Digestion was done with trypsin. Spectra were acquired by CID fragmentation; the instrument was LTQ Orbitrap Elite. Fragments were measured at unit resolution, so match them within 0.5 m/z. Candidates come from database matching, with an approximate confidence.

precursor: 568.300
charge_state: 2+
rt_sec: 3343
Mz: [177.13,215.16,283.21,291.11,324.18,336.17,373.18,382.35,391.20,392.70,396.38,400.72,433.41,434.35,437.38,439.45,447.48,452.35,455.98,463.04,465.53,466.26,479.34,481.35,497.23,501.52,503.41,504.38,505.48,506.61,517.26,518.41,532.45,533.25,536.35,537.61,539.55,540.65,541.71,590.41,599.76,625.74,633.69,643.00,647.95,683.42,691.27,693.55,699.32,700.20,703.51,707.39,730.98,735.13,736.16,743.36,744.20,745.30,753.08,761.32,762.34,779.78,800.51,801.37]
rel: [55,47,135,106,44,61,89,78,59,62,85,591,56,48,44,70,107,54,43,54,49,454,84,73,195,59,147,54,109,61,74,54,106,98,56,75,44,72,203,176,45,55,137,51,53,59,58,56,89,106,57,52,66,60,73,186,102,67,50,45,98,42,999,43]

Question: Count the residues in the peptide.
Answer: Residues: 10.

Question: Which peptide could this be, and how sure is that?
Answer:
#1 GFMPLSTQVR	secure

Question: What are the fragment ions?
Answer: 800.51 y7, 400.72 y7++, 466.26 y8++, 590.41 y5, 503.41 y4, 336.17 b3, 703.51 y6, 433.41 b4, 177.13 a2, 504.38 y4 isotope, 801.37 y7 isotope